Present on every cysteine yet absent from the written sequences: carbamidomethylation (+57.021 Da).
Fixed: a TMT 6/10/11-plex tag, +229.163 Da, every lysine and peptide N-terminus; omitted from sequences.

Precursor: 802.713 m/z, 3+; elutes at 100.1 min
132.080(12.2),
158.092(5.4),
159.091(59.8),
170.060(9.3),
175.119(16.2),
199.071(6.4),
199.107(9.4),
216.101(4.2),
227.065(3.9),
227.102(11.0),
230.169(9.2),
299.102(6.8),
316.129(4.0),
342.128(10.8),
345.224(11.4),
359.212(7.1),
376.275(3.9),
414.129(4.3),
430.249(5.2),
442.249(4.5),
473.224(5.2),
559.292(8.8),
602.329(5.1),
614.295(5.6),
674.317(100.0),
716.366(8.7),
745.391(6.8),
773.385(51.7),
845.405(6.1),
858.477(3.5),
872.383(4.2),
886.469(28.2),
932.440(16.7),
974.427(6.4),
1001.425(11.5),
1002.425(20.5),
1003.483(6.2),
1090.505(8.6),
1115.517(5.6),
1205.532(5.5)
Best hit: EAEDVIWEDSASENQEGLR [99%]
Modified residues: only the fixed ones
Monoisotopic mass: 2405.1186 Da
From protein: Ribonuclease H2 subunit A (RNASEH2A, O75792)
Species: Homo sapiens
Neutral mass: 2405.117 Da
Order taken from the database: W7-E8, Q15-E16, G17-L18
Fragment assignments: 158.092 is y1-17, 159.091 is W immonium, 175.119 is y1, 230.169 is whole tag, 316.129 is WE internal, 345.224 is y3, 359.212 is b1, 430.249 is b2, 559.292 is b3, 602.329 is y5, 674.317 is b4, 716.366 is y6, 745.391 is a5, 773.385 is b5, 845.405 is y7, 858.477 is a6, 886.469 is b6, 932.440 is y8, 1003.483 is y9, 1090.505 is y10, 1205.532 is y11

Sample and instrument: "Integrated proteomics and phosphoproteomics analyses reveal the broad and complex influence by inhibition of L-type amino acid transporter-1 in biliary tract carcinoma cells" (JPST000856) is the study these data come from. Organism(s): Homo sapiens. Sample conditions: strain: KKU-213; material: biliary tract cancer cells; extract: whole proteome. Protease for the digest: trypsin. Run on Q Exactive.